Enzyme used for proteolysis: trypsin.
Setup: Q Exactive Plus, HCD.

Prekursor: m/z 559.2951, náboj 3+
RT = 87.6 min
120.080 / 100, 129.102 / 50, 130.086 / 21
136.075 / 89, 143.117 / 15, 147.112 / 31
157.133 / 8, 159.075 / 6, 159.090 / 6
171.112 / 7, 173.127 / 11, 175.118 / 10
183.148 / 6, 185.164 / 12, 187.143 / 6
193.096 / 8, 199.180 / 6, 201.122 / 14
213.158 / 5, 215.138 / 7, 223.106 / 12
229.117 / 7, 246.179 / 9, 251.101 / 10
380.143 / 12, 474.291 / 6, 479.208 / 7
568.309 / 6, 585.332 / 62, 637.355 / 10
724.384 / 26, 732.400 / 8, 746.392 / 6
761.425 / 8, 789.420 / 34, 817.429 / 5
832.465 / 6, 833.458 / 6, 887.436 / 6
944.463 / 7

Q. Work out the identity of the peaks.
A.
- imm F, 120.080
- y1-H2O, 129.102
- y1-NH3, 130.086
- imm Y, 136.075
- y1, 147.112
- y3^2, 173.127
- internal-LS, 201.122
- internal-YS-CO, 223.106
- internal-EV, 229.117
- y2, 246.179
- internal-YS, 251.101
- internal-SYE, 380.143
- y4, 474.291
- internal-SYEV, 479.208
- b5-NH3, 568.309
- b5, 585.332
- y5, 637.355
- y6, 724.384
- b6, 732.400
- a7, 761.425
- b7, 789.420
- y8, 944.463

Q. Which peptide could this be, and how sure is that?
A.
- RILSDFGYSYEVVK 99%

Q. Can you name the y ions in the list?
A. y1, y2, y3, y4, y5, y6 and y8.

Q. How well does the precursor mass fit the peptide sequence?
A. From the calculated m/z, 559.2945, an error of +1.0 ppm follows.

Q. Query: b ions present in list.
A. b5, b6 and b7.